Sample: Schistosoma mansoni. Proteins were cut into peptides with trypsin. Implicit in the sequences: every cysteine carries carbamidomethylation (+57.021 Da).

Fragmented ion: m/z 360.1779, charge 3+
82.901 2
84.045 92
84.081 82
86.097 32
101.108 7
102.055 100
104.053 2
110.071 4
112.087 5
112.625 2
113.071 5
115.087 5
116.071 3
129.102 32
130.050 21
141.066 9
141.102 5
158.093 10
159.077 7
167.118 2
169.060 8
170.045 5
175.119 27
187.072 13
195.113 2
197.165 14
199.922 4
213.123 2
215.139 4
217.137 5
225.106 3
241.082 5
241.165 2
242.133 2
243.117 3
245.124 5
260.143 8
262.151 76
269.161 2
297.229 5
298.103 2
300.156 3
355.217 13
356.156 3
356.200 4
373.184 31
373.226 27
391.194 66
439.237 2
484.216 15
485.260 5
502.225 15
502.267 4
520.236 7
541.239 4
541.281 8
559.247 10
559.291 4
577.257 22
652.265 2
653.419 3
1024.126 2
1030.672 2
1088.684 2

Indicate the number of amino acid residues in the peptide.
9 residues.

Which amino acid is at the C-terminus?
Arginine, i.e. R.

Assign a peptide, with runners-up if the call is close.
KMLEGEESR
Chance of being right: 99%

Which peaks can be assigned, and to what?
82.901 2 ?
84.045 92 imm(E-H2O)
84.081 82 imm(K-NH3)
86.097 32 imm(L/I)
101.108 7 a1
102.055 100 imm(E)
104.053 2 imm(M)
110.071 4 ?
112.087 5 imm(R-NH3)
112.625 2 ?
113.071 5 ?
115.087 5 ?
116.071 3 ?
129.102 32 ?
130.050 21 ?
141.066 9 ?
141.102 5 ?
158.093 10 y1-NH3
159.077 7 int(EG-CO)
167.118 2 ?
169.060 8 int(EG-H2O)
170.045 5 ?
175.119 27 y1
187.072 13 int(EG)
195.113 2 ?
197.165 14 ?
199.922 4 ?
213.123 2 ?
215.139 4 ?
217.137 5 ?
225.106 3 ?
241.082 5 ?
241.165 2 ?
242.133 2 b2-H2O
243.117 3 b2-NH3
245.124 5 y2-NH3
260.143 8 b2
262.151 76 y2
269.161 2 ?
297.229 5 ?
298.103 2 ?
300.156 3 int(LEG)
355.217 13 b3-H2O
356.156 3 ?
356.200 4 b3-NH3
373.184 31 y3-H2O
373.226 27 b3
391.194 66 y3
439.237 2 ?
484.216 15 ?
485.260 5 ?
502.225 15 y4-H2O
502.267 4 b4
520.236 7 y4
541.239 4 ?
541.281 8 b5-H2O
559.247 10 y5-H2O
559.291 4 b5
577.257 22 y5
652.265 2 ?
653.419 3 ?
1024.126 2 ?
1030.672 2 ?
1088.684 2 ?

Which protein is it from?
LTD domain-containing protein (A0A5K4FFR4), residues 397 to 405.

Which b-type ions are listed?
b2, b3, b4 and b5.

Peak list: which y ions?
y1, y2, y3, y4 and y5.